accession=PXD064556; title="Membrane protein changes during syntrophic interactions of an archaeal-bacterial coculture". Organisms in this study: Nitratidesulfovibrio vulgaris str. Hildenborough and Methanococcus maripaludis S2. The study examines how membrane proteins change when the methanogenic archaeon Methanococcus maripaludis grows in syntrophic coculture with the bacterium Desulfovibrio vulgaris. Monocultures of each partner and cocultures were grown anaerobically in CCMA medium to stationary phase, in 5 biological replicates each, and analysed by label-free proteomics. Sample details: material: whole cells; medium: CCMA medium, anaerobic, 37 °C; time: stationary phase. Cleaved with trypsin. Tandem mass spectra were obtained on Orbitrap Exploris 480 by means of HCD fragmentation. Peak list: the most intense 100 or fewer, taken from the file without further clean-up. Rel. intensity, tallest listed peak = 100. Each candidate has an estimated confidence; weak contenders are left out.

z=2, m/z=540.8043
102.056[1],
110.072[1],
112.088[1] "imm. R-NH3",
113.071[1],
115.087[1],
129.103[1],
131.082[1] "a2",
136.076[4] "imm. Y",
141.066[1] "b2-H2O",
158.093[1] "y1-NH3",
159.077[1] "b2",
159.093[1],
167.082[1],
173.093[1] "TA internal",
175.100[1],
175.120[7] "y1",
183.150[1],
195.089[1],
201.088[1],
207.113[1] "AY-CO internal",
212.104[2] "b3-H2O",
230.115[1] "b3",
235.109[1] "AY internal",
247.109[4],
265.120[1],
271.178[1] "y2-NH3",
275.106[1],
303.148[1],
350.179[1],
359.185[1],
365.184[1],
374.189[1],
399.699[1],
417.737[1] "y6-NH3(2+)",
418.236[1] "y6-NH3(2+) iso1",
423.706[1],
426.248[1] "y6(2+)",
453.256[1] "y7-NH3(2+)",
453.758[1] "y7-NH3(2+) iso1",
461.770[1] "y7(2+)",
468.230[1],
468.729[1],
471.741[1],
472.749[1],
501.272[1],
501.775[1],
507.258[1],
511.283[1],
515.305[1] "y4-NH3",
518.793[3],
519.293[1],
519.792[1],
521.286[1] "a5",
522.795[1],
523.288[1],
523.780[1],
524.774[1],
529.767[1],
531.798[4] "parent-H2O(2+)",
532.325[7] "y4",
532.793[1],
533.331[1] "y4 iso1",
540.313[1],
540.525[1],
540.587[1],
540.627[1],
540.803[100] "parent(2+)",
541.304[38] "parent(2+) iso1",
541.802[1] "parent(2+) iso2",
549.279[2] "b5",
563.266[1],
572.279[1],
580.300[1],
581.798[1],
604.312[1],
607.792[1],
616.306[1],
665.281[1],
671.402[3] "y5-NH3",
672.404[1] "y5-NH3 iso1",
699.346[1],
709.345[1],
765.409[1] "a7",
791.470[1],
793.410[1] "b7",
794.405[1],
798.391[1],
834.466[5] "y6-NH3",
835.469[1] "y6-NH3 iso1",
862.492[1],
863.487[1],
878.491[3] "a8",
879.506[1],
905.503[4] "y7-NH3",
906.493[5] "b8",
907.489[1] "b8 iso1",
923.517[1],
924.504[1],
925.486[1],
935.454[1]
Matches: {"GTAYRPFLR": "98%"}
Elemental formula: C50H77N15O12; Monoisotopic mass: 1079.5876 Da; Mass error: +5.9 ppm; Taxon: Nitratidesulfovibrio vulgaris; Stretches of unproven order: G1-T2, Y4-R5, P6-F7